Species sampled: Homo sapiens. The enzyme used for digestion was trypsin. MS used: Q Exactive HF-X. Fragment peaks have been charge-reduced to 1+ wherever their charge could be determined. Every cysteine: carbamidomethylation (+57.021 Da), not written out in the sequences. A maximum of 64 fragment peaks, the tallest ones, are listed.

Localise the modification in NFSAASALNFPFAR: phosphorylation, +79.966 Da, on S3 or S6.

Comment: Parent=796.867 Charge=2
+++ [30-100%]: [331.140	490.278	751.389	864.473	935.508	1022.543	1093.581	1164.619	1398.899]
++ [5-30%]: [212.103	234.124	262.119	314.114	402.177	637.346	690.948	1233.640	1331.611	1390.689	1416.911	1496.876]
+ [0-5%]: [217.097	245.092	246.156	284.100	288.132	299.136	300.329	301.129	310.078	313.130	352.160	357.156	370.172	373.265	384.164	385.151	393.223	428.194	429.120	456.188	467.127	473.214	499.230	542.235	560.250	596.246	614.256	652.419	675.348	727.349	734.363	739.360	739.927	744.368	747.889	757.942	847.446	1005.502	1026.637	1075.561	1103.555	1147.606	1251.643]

The position is S3, as in NFS(+79.97)AASALNFPFAR. It is S3, and not S6, that fits y_9 at 1022.543, y_10 at 1093.581 and y_11 at 1164.619.

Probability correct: 0.99
Labelled peaks: 1022.54 y_9, 1164.62 y_11, 1093.58 y_10, 331.14 b_3-H3PO4, 490.28 y_4, 864.47 y_7, 935.51 y_8, 751.39 y_6, 1233.64 y_12-H3PO4, 234.12 a_2, 637.35 y_5, 402.18 b_4-H3PO4, 262.12 b_2, 1331.61 y_12, 1075.56 y_10-H2O, 473.21 b_5-H3PO4, 734.36 y_6-NH3, 245.09 b_2-NH3, 744.37 b_8-H3PO4, 429.12 b_3, 847.45 y_7-NH3, 393.22 y_3, 246.16 y_2, 310.08 S(+79.97)AA internal, 560.25 b_6-H3PO4